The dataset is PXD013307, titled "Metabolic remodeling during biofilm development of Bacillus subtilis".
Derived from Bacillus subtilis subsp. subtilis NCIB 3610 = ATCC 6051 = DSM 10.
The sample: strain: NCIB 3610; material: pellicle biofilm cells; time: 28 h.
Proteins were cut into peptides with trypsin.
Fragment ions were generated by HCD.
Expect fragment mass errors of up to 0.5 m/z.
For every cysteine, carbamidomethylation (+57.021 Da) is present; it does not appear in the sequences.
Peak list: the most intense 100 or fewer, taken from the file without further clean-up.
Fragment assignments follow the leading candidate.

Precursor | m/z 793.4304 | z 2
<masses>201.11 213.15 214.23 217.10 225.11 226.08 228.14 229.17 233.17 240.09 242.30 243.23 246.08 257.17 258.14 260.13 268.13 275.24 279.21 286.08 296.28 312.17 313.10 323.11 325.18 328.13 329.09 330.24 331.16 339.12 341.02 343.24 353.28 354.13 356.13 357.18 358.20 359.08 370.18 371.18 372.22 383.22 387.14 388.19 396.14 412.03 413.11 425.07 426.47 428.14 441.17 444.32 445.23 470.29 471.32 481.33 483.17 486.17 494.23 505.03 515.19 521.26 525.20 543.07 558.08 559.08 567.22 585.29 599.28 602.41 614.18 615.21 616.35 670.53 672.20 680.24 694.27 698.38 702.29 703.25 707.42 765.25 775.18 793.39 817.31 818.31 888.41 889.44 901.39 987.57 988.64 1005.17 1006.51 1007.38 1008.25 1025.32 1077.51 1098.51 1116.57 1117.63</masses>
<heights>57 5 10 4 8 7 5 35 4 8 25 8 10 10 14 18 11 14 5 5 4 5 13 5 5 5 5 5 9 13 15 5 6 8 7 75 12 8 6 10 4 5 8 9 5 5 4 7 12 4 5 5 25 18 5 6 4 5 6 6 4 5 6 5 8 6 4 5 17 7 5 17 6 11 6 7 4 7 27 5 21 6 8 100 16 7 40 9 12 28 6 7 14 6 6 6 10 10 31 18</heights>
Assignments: 275.24 [y2 +QK], 388.19 [y3 +I], 445.23 [y4 +G], 702.29 [y7 +SGI], 817.31 [y8 +D], 888.41 [y9 +A], 987.57 [y10 +V], 494.23 [y10++], 1116.57 [y11 +E], 229.17 [b2 +DI], 357.18 [b3 +Q], 470.29 [b4 +I], 599.28 [b5 +E], 698.38 [b6 +V], 257.17 [y2-H2O], 258.14 [y2-NH3], 370.18 [y3-H2O], 371.18 [y3-NH3], 428.14 [y4-NH3], 339.12 [b3-H2O], 680.24 [b6-H2O], 201.11 [a2], 329.09 [a3], 615.21 [y6 or y12++], 358.20 [b3 isotope], 471.32 [b4 isotope], 703.25 [y7 isotope], 818.31 [y8 isotope], 889.44 [y9 isotope], 988.64 [y10 isotope], 1117.63 [y11 isotope]
Leading candidate: DIQIEVADSGIGIQK (almost certain, 99%)
Modifications: none; Calculated mass: 1584.8359 Da; Matched intensity: 48%; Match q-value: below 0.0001; Protein: Alkaline phosphatase synthesis sensor protein PhoR (phoR, P23545); Taxon: Bacillus subtilis; Neutral mass: 1584.846 Da; Order taken from the database: D1-I2, S9-I11, Q14-K15